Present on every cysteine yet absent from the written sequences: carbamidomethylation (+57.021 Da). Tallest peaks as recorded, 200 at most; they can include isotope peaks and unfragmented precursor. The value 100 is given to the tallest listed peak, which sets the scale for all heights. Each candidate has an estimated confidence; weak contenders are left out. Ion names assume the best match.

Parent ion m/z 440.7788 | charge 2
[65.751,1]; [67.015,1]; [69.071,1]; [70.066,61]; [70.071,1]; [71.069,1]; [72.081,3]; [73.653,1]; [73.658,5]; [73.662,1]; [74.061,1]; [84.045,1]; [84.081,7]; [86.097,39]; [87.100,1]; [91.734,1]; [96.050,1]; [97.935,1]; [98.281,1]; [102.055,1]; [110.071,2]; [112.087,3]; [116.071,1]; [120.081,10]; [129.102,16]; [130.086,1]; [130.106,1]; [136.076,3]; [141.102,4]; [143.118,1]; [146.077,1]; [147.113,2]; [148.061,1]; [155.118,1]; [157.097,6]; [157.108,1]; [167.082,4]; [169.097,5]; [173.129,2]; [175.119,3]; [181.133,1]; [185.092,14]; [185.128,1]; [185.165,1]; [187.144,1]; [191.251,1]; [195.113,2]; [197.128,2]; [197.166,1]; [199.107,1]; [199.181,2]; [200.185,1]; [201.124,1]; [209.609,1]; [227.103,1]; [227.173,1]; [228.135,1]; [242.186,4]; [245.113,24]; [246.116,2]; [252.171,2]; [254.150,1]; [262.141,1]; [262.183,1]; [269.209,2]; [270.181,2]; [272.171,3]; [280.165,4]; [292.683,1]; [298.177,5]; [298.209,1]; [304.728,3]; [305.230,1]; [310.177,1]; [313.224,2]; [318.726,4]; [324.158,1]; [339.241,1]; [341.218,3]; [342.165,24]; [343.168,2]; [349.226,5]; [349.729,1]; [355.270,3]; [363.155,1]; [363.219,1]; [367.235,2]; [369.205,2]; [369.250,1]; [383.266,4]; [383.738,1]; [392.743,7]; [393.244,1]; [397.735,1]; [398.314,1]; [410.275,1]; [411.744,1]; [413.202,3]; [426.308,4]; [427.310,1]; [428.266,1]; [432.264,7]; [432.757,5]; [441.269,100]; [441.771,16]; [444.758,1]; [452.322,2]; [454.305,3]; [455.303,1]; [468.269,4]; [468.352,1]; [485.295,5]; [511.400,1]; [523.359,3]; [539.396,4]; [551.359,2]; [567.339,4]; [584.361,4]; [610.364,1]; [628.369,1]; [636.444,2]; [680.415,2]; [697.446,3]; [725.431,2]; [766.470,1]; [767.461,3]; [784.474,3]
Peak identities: y1 = 148.061, y2 = 245.113, y3 = 342.165, y4 = 413.202, y7 = 767.461, b2 = 242.186, b3 = 355.270, b4 = 468.352, b5 = 539.396, b6 = 636.444, b6^2+ = 318.726, y2-H2O = 227.103, y3-H2O = 324.158, parent-NH3^2+ = 432.264, int AP-CO = 141.102, int AP = 169.097, int IA = 185.128, int PP = 195.113, int II-CO = 199.181, int II = 227.173, int KIIA = 426.308, Imm-P = 70.066, Imm-E-H2O = 84.045, Imm-K-NH3 = 84.081, Imm-L/I = 86.097, Imm-E = 102.055, Imm-P iso1 = 71.069, Imm-L/I iso1 = 87.100, int II-CO iso1 = 200.185, y2 iso1 = 246.116, y3 iso1 = 343.168, int KIIA iso1 = 427.310
What it could be:
* IKIIAPPE (prob. 95%)
Modifications: none
Mass error: +0.1 ppm
Bond coverage: 7 of 7
Order not fixed by the main ion series: none

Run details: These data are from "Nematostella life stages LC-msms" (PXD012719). The specimen is from Nematostella vectensis. Enzymatic digestion was performed using trypsin. The fragmentation method was HCD, and the measurements were made on Q Exactive.